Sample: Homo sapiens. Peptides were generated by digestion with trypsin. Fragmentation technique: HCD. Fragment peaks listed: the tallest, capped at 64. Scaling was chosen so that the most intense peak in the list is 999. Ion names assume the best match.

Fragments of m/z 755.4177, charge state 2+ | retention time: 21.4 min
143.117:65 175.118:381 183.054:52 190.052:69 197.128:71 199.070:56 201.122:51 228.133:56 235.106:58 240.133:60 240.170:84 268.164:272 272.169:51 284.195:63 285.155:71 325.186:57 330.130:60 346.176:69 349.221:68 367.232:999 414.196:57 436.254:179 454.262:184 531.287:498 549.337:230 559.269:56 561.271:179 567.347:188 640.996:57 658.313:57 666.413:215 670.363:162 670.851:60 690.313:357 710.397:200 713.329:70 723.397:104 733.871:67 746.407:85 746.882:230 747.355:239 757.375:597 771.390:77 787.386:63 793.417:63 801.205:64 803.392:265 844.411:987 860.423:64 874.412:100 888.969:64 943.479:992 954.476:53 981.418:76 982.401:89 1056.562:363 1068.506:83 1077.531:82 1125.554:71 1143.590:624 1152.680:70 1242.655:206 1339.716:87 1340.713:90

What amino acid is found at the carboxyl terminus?
R = arginine.

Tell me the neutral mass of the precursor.
Computed: 1508.821 Da. Method: (m/z − 1.00728) × 2.

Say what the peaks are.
[(175.118, "y1"), (531.287, "y5"), (757.375, "y7"), (844.411, "y8"), (943.479, "y9"), (1056.562, "y10"), (1143.590, "y11"), (1242.655, "y12"), (1339.716, "y13"), (670.363, "y13^2+"), (268.164, "b2"), (367.232, "b3"), (454.262, "b4"), (567.347, "b5"), (666.413, "b6"), (414.196, "y8-17^2+"), (349.221, "b3-18"), (436.254, "b4-18"), (549.337, "b5-18"), (143.117, "a1"), (240.170, "a2"), (746.407, "parent-18^2+"), (197.128, "int PV"), (201.122, "int SI"), (1340.713, "y13 isotope")]

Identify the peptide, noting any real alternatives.
(ac)-KPVSIVSPEPGTTR
Assignment confidence: probable
Alternatives: K(ac)PVSIVSPEPGTTR [unlikely]
Localization is not certain.

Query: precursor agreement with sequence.
The m/z should be 755.4172 in theory, so the error is +0.7 ppm.

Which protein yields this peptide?
5-taurinomethyluridine-[tRNA] synthase subunit GTPB3, mitochondrial (GTPBP3, Q969Y2), residues 272 to 285.

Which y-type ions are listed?
y1, y5, y7, y8, y9, y10, y11, y12 and y13.